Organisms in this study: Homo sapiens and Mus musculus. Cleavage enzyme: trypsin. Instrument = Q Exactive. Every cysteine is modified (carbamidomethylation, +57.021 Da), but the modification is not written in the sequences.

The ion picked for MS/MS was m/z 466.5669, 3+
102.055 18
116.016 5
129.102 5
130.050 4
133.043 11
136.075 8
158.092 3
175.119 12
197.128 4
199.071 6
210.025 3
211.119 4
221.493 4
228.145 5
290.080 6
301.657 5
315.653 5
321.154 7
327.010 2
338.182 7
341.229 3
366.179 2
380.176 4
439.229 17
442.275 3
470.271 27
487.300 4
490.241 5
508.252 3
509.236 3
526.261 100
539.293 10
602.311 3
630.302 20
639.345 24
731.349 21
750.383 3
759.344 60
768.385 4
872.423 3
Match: ARLECEISTYR
Reliability: 99%
Chemical formula: C58H96N18O20S; Precursor mass error: +1.4 ppm; Explained intensity: 86%; Cleavages seen: 9 of 10
Annotated peaks: 175.119 = y1 +R, 338.182 = y2 +Y, 439.229 = y3 +T, 526.261 = y4 +S, 639.345 = y5 +I, 768.385 = y6 +E, 228.145 = b2 +AR, 341.229 = b3 +L, 470.271 = b4 +E, 630.302 = b5 +C, 315.653 = b5^2, 759.344 = b6 +E, 380.176 = b6^2, 872.423 = b7 +I, 158.092 = y1-17, 321.154 = y2-17, 508.252 = y4-18, 509.236 = y4-17, 750.383 = y6-18, 211.119 = b2-17, 442.275 = a4, 602.311 = a5, 731.349 = a6, 290.080 = internal-EC, 102.055 = E immonium, 133.043 = C(cam) immonium, 136.075 = Y immonium